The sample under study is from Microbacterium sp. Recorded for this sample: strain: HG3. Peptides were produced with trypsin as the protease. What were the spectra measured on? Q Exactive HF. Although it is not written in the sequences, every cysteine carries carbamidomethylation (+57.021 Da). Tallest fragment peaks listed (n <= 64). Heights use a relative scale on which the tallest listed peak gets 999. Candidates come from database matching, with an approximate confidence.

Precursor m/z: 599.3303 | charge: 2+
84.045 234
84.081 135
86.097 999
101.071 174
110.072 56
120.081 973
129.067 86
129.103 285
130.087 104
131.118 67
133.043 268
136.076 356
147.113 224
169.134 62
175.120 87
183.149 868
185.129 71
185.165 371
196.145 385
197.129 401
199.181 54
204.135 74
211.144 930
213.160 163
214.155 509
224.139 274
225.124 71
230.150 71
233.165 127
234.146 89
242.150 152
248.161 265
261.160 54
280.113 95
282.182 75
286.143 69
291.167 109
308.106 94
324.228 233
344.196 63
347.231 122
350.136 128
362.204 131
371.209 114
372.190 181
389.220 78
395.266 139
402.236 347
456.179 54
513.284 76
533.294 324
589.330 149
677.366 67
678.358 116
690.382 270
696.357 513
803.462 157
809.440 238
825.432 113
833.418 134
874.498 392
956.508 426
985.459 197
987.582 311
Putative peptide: QLFLYGEVTK (99%)
Mods: none
Calculated monoisotopic mass: 1196.6441 Da
Intensity explained: 50%
Bonds covered: 7 of 9
Residues whose order the peaks leave open: Q1-L2, G6-E7
Fragment annotation:
y1 147.113
y2 248.161
y3 347.231
y5 533.294
y6 696.357
y7 809.440
y8 956.508
b2 242.150
b3 389.220
y1-H2O 129.103
y1-NH3 130.087
y2-H2O 230.150
b2-H2O 224.139
b2-NH3 225.124
b3-H2O 371.209
b3-NH3 372.190
b7-H2O 833.418
a1 101.071
a2 214.155
internal-LF-CO 233.165
internal-LF 261.160
internal-GEV 286.143
internal-YGE 350.136
imm. E-H2O 84.045
imm. K-NH3 84.081
imm. L/I 86.097
imm. F 120.081
imm. Y 136.076
Likely co-fragmented peptide: PLIALTGGIASGK, 2+, precursor 599.36. Ions: y2 204.135, b2 211.144, y3 291.167, b3 324.228, y4 362.204, b4 395.266, y7 589.330, y8 690.382, y9 803.462, y10 874.498, y11 987.582